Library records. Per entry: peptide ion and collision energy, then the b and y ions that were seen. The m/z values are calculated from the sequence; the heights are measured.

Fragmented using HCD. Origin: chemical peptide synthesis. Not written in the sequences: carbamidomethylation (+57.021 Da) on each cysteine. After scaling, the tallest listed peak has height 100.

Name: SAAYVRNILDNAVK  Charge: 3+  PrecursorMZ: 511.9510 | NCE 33
147.113; 25 y1
159.076; 62 b2
216.134; 1 y4++
230.114; 12 b3
246.181; 15 y2
317.218; 4 y3
330.190; 1 y6++
381.698; 1 b7++
393.177; 1 b4
431.261; 16 y4
438.240; 1 b8++
521.804; 5 y9++
546.288; 11 y5
552.296; 1 b10++
571.338; 22 y10++
648.346; 1 b6
652.870; 42 y11++
659.372; 10 y6
688.388; 100 y12++
694.370; 1 b13++
723.907; 11 y13++
762.389; 4 b7
772.456; 1 y7
875.473; 3 b8
886.499; 2 y8
1103.584; 2 b10
1141.669; 1 y10
1288.664; 1 b12

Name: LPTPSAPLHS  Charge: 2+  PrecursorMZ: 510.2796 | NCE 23
211.144; 28 b2
243.109; 11 y2
306.161; 1 y6++
312.192; 56 b3
354.687; 29 y7++
405.211; 41 y8++
409.245; 1 b4
453.246; 12 y4
453.738; 84 y9++
457.758; 59 b9++
496.277; 1 b5
524.283; 4 y5
567.314; 5 b6
611.315; 8 y6
708.367; 100 y7
777.451; 18 b8
809.415; 38 y8
906.468; 6 y9

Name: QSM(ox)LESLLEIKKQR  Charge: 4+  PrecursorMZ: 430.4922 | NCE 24
175.119; 1 y1
216.098; 2 b2
216.140; 1 y3++
280.187; 1 y4++
303.178; 2 y2
305.531; 5 y7+++
336.729; 9 y5++
343.226; 2 y8+++
363.133; 12 b3
372.236; 4 y9+++
401.251; 18 y6++
415.250; 1 y10+++
431.272; 7 y3
452.945; 1 y11+++
457.793; 73 y7++
476.217; 20 b4
501.957; 1 y12+++
514.335; 22 y8++
530.968; 1 y13+++
557.851; 100 y9++
559.367; 7 y4
605.260; 3 b5
622.372; 10 y10++
672.452; 5 y5
678.914; 2 y11++
692.292; 4 b6
801.494; 3 y6
805.376; 1 b7
914.578; 1 y7

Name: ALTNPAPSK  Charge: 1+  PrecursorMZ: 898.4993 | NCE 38
185.128; 25 b2
234.145; 28 y2
286.176; 14 b3
331.198; 100 y3
402.235; 13 y4
499.287; 26 y5

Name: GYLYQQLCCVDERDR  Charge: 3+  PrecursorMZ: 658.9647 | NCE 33
175.119; 39 y1
221.092; 29 b2
288.148; 4 y4++
334.176; 17 b3
475.211; 3 y7++
555.227; 15 y8++
575.290; 9 y4
611.769; 20 y9++
675.798; 30 y10++
739.827; 51 y11++
821.359; 100 y12++
877.901; 36 y13++